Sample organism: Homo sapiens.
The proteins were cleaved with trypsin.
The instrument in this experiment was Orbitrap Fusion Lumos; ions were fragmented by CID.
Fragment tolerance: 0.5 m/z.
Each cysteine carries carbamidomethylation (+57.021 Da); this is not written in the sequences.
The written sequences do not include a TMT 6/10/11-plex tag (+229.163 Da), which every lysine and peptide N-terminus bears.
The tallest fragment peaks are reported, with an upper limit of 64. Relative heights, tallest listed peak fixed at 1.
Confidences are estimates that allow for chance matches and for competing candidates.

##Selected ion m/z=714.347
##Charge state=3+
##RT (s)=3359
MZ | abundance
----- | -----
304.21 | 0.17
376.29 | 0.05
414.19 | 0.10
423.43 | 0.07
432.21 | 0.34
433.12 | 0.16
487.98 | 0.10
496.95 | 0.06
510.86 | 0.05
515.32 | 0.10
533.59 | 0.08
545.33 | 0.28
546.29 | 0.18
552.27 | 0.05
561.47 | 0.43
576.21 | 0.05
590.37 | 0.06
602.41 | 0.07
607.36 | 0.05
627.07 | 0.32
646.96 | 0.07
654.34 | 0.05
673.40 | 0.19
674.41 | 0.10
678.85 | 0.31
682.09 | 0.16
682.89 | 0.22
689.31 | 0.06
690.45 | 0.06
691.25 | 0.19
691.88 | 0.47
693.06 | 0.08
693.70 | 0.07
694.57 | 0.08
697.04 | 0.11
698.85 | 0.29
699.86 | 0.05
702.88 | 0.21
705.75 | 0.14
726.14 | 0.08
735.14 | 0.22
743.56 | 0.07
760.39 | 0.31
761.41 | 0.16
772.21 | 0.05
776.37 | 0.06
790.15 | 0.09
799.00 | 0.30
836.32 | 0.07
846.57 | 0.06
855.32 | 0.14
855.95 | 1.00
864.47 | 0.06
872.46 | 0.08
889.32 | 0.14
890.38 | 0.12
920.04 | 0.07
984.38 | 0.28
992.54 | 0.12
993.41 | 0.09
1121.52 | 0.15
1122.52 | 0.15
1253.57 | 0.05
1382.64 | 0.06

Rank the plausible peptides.
1. TLASSSSEEMESQLQER, 99%

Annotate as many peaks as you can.
304.21 y2; 414.19 y3-18; 432.21 y3; 487.98 b8-18^2; 496.95 b8^2; 510.86 y8^2; 515.32 b3; 545.33 y4; 552.27 b9-18^2; 561.47 b9^2; 602.41 b4; 627.07 b10^2; 673.40 y5; 674.41 y5 isotope; 689.31 b5; 691.25 b11^2; 735.14 b12^2; 760.39 y6; 761.41 y6 isotope; 776.37 b6; 790.15 b13-18^2; 799.00 b13^2; 855.32 b14^2; 872.46 y7-17; 889.32 y7; 984.38 b16^2; 992.54 b8; 993.41 b8 isotope; 1121.52 b9

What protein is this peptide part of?
E3 ubiquitin-protein ligase BRE1A (RNF20, Q5VTR2), residues 161 to 177.

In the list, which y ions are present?
y2, y3, y4, y5, y6, y7 and y8.

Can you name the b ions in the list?
b3, b4, b5, b6, b8, b9, b10, b11, b12, b13, b14 and b16.

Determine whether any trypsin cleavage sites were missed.
Count: 0.